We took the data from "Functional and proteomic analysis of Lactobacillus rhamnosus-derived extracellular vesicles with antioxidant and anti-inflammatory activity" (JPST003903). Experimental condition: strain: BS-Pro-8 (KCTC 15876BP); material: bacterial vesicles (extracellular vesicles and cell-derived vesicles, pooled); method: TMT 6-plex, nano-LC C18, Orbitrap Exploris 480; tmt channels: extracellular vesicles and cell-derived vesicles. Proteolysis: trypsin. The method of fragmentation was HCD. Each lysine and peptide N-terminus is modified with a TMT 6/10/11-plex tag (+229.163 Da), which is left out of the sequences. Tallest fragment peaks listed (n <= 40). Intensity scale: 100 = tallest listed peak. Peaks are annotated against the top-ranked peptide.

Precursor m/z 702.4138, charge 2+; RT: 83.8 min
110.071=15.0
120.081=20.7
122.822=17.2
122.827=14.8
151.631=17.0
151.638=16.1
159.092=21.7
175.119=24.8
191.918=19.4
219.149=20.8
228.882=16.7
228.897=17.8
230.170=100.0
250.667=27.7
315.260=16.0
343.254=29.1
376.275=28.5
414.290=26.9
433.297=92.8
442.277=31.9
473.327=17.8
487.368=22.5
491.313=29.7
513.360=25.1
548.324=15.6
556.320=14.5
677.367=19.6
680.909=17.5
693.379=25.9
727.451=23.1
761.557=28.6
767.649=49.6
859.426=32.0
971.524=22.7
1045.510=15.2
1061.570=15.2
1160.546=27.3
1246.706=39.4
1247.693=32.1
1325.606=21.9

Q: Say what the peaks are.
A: 376.28: y1 +K; 433.30: y2 +G; 548.32: y3 +N[Deamidated]; 677.37: y4 +E; 1061.57: y8; 343.25: b1 +L; 414.29: b2 +A; 513.36: b3 +V; 727.45: b5 +VD; 971.52: b7 +EN[Deamidated]; 315.26: a1; 230.17: intact tag

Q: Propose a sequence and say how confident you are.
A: LAVVDEN[Deamidated]GK (confidence 99%)

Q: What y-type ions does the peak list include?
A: y1, y2, y3, y4 and y8.

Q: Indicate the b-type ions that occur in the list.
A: b1, b2, b3, b5 and b7.

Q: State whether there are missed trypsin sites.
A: Zero missed sites.